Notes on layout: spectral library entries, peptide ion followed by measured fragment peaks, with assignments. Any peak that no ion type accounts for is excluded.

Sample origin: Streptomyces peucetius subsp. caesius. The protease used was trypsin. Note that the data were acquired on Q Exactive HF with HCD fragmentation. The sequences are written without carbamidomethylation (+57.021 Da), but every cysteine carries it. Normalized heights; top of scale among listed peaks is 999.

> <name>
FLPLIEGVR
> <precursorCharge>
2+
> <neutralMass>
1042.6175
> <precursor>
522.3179
120.08/999 [Imm-F]
573.34/879 [y5]
783.47/839 [y7]
183.15/825 [internal LP-CO]
233.17/821 [a2]
86.10/588 [Imm-L/I]
392.24/495 [y7++]
686.42/489 [y6]
211.14/477 [internal LP]
331.21/293 [y3]
460.25/291 [y4]
175.12/177 [y1]
261.16/127 [b2]
324.23/74 [internal LPL]
314.18/42 [y3-NH3]
453.27/39 [internal PLIE]
158.09/37 [y1-NH3]
766.45/32 [y7-NH3]
227.18/31 [internal LI]
199.18/27 [internal LI-CO]
300.16/26 [internal IEG]
84.04/19 [Imm-E-H2O]
243.13/14 [internal IE]
358.21/14 [b3]
Certainty: firm

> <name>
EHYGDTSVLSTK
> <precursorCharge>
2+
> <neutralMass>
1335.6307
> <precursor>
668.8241
249.10/999 [b2-H2O]
267.11/751 [b2]
110.07/353 [Imm-H]
1070.54/353 [y10]
907.47/320 [y9]
129.10/280 [y1-H2O]
335.19/270 [y3]
430.17/204 [b3]
147.11/193 [y1]
448.28/186 [y4]
248.16/131 [y2]
735.42/109 [y7]
412.16/104 [b3-H2O]
130.09/100 [y1-NH3]
660.31/83 [precursor-NH3++]
301.13/82 [internal HY]
239.11/81 [a2]
604.30/81 [y11++]
584.21/71 [b5-H2O]
871.36/70 [b8-H2O]
273.13/58 [internal HY-CO]
136.08/57 [Imm-Y]
772.29/45 [b7-H2O]
230.15/38 [y2-H2O]
685.25/38 [b6-H2O]
430.26/37 [y4-H2O]
547.34/36 [y5]
659.82/34 [precursor-H2O++]
634.37/31 [y6]
1002.45/30 [b9]
1052.52/30 [y10-H2O]
336.12/29 [internal YGD]
Certainty: firm

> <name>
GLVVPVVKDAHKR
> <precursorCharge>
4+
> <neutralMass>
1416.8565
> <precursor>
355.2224
143.12/999 [a2]
175.12/649 [y1]
171.15/498 [internal VV-CO]
169.13/467 [internal VP-CO]
197.13/382 [internal VP]
626.34/335 [y5]
350.54/265 [y9+++]
427.25/259 [y7++]
525.31/236 [y9++]
754.44/232 [y6]
110.07/211 [Imm-H]
511.31/189 [y4]
853.50/183 [y7]
171.11/176 [b2]
256.16/158 [y4++]
377.72/131 [y6++]
158.09/114 [y1-NH3]
199.14/98 [internal VV]
476.79/84 [y8++]
303.21/75 [y2]
228.17/53 [internal VK]
Certainty: firm

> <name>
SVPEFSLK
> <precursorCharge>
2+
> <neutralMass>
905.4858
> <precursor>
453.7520
72.08/999 [Imm-V]
86.10/931 [Imm-L/I]
70.07/763 [Imm-P]
159.11/731 [a2]
129.10/333 [y1-H2O]
360.70/319 [y6++]
84.08/232 [Imm-K-NH3]
147.11/199 [y1]
187.11/189 [b2]
120.08/188 [Imm-F]
494.30/156 [y4]
197.13/129 [internal VP]
227.10/126 [internal PE]
84.05/120 [Imm-E-H2O]
130.09/117 [y1-NH3]
720.39/102 [y6]
169.13/95 [internal VP-CO]
199.11/85 [internal PE-CO]
623.34/74 [y5]
102.06/68 [Imm-E]
374.17/48 [internal PEF]
201.12/48 [internal SL]
347.23/47 [y3]
461.20/46 [internal PEFS]
169.10/35 [b2-H2O]
605.33/34 [y5-H2O]
Certainty: firm